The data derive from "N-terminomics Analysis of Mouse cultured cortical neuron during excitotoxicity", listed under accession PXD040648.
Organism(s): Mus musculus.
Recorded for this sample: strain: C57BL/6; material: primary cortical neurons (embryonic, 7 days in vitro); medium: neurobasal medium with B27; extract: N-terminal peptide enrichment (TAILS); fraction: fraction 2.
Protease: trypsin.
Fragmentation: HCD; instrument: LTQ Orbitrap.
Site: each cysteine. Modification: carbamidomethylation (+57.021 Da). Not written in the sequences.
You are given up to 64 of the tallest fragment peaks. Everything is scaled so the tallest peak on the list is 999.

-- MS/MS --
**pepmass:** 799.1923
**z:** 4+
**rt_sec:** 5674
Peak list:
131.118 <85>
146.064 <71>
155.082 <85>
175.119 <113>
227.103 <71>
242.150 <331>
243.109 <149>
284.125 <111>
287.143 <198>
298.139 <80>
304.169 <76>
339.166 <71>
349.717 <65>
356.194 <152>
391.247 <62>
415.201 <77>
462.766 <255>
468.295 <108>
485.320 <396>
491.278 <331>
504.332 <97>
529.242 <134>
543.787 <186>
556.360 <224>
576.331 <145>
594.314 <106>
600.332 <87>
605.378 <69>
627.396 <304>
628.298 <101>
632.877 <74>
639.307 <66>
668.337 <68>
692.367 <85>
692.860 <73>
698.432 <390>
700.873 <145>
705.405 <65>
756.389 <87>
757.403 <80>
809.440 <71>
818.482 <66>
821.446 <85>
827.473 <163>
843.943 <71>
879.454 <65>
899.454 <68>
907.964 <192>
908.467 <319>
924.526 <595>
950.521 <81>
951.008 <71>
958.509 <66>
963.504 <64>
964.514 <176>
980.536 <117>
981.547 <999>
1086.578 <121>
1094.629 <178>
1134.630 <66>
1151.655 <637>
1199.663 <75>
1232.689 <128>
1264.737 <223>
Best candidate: [Dimethyl]-M[Oxidation]LQNVTPHK[Dimethyl]LPGEGNAGLLGLGPEAAAPGK[Dimethyl]R, 0.40
Precursor neutral mass: 3192.740 Da
Peak annotations: int. PG at 155.082; y1 at 175.119; int. PE at 227.103; int. LQ at 242.150; int. QN at 243.109; int. PGE at 284.125; int. PEA at 298.139; y7(2+) at 349.717; int. LQN at 356.194; int. PHK[Dimethyl] at 391.247; y9(2+) at 462.766; y4-17 at 468.295; y4 at 485.320; y10(2+) at 491.278; int. PHK[Dimethyl]L at 504.332; y5 at 556.360; y12(2+) at 576.331; y6 at 627.396; y13(2+) at 632.877; y7 at 698.432; y8 at 827.473; y9 at 924.526; y10-17 at 964.514; y21(2+) at 980.536; y10 at 981.547; y11 at 1094.629; y12-17 at 1134.630; y12 at 1151.655; y13 at 1264.737